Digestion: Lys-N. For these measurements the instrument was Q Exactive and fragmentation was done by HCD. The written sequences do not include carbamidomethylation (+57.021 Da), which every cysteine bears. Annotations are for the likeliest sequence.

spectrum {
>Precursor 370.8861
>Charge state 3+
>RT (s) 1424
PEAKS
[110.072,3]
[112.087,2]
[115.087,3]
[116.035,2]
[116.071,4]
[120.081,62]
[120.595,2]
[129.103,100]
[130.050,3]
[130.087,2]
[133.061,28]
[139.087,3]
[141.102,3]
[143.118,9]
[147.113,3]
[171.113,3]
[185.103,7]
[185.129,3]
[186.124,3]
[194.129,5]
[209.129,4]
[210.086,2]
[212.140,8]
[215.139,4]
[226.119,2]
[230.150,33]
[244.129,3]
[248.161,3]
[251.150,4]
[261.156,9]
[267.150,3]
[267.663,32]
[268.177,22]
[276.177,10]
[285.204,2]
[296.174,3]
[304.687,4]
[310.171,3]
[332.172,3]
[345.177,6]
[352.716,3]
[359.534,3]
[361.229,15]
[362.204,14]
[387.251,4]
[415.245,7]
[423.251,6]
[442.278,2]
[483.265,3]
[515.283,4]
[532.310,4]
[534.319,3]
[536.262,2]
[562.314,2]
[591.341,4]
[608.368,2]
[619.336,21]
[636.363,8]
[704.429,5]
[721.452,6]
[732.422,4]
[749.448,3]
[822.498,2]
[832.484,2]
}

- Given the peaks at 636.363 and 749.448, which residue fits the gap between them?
  The separation is 113.085, consistent with leucine or isoleucine (L/I) at residue mass 113.084.

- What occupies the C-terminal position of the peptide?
  Asparagine, symbol N.

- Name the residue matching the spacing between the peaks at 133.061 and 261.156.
  A gap of 128.095 fits lysine (K), residue mass 128.095.

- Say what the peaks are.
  [(120.08, "Imm-F"), (133.06, "y1"), (268.18, "b2-NH3"), (619.34, "b5-NH3"), (362.20, "y3"), (261.16, "y2"), (636.36, "b5"), (415.25, "b3-NH3"), (721.45, "a6"), (345.18, "y3-NH3"), (515.28, "y5-NH3"), (732.42, "b6-NH3"), (532.31, "y5"), (483.27, "y8-NH3++"), (749.45, "b6"), (244.13, "y2-NH3"), (310.17, "b5-NH3++"), (112.09, "Imm-R-NH3"), (562.31, "b4-NH3"), (116.04, "y1-NH3"), (285.20, "b2"), (608.37, "a5"), (832.48, "b7-H2O")]

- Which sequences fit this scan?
  KRFFGITKN
ID confidence: very high

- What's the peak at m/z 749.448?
  The m/z 749.448 peak is b6, meaning the first 6 residues (KRFFGI), charge 1+.